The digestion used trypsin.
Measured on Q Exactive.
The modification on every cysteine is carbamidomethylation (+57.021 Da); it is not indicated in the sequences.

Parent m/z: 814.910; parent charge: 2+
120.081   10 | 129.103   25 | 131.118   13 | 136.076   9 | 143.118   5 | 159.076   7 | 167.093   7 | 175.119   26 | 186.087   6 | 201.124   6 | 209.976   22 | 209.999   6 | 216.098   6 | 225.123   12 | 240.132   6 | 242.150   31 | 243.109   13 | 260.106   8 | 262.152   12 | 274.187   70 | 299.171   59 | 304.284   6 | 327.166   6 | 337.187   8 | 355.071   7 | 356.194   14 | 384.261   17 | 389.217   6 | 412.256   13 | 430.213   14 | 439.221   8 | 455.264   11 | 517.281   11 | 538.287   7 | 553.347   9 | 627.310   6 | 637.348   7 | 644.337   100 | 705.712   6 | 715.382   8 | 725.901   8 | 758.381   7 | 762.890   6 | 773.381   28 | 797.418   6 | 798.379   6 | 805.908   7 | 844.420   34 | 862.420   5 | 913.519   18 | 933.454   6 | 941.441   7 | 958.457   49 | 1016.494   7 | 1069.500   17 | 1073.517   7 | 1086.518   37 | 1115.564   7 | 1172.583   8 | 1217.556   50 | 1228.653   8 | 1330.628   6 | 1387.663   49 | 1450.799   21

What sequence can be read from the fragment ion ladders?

The 2+ precursor ion, m/z 814.910, has neutral mass 1627.805 Da.

Series: y; read from: C-terminus; start: water plus a proton (19.018):
y1 175.119: +156.101 = R
y2 274.187: +99.068 = V
y3 389.217: +115.030 = D
y? 644.337: +255.120 = residues left unassigned
y? 773.381: +129.044 = E
y? 844.420: +71.039 = A
y? 958.457: +114.037 = N
y? 1086.518: +128.061 = Q
y? 1217.556: +131.038 = M
y? 1387.663: +170.107 = a gap that could be A + V, or G + L/I
Last y ion to whole peptide (MH+): 241.15 = a gap that could be L/I + Q

b series (read from the N-terminus; start 1.007, a proton):
b2 242.150: +241.143 = a gap that could be L/I + Q
b3 299.171: +57.021 = G
b4 412.256: +113.085 = L/I

From these steps alone: {241.143}GLMQNAE{255.120}DVR. Each L may be isoleucine.

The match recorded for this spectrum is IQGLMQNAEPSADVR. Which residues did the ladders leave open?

241.143 = IQ (calculated 241.143)
255.120 = PSA (calculated 255.122)
Calculated mass 1627.799 Da; observed 1627.805 Da.

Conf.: 0.99
Matched peaks:
159.076	internal SA
175.119	y(1)
186.087	internal QG
225.123	b(2)-NH3
242.150	b(2)
243.109	internal QN
260.106	internal MQ
274.187	y(2)
299.171	b(3)
384.261	a(4)
389.217	y(3)
412.256	b(4)
430.213	internal QGLM
627.310	y(6)-NH3
644.337	y(6)
773.381	y(7)
805.908	prec-H2O^2
844.420	y(8)
941.441	y(9)-NH3
958.457	y(9)
1069.500	y(10)-NH3
1086.518	y(10)
1217.556	y(11)
1387.663	y(13)